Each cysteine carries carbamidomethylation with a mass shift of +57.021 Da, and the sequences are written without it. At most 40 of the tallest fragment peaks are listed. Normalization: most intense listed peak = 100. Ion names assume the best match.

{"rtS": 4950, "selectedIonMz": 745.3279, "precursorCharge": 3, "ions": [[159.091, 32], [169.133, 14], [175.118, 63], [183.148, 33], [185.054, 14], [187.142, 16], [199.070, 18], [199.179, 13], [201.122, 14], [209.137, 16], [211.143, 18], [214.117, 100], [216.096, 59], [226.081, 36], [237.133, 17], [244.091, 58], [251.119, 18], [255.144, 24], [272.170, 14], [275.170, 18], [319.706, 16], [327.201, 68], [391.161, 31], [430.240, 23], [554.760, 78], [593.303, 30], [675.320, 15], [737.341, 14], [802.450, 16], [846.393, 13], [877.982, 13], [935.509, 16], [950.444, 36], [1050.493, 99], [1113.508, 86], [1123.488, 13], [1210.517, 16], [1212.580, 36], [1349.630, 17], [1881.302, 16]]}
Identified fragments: {"159.091": "imm. W", "175.118": "y1", "209.137": "internal-HV-CO", "216.096": "a2", "226.081": "b2-H2O", "237.133": "internal-HV", "244.091": "b2", "255.144": "y2-NH3", "272.170": "y2", "391.161": "b3", "430.240": "y4", "593.303": "y5", "675.320": "y11^2", "950.444": "y8", "1113.508": "y9", "1212.580": "y10", "1349.630": "y11"}
ID: NEFMEYAHVYGNWYGTPR
Probability: 0.99
Alternative assignments: none in contention
Theoretical neutral mass: 2232.9687 Da
Error: -3.1 ppm
Explained intensity: 48%
Bond coverage: 10 of 17
Measured neutral mass: 2232.962 Da

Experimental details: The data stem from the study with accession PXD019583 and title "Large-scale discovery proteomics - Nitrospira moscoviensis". Taxonomy: Nitrospira moscoviensis. Conditions of this sample: run type: fraction series; strain: M-1; genome: NZ_CP011801.1; material: cells; medium: NOB mineral salts medium with nitrite; setting: membrane bioreactor, steady state; extract: soluble protein fraction, high pH reversed-phase fractionated; fraction: high pH fraction 6. The sample was digested using trypsin. Tandem mass spectra were obtained on Q Exactive.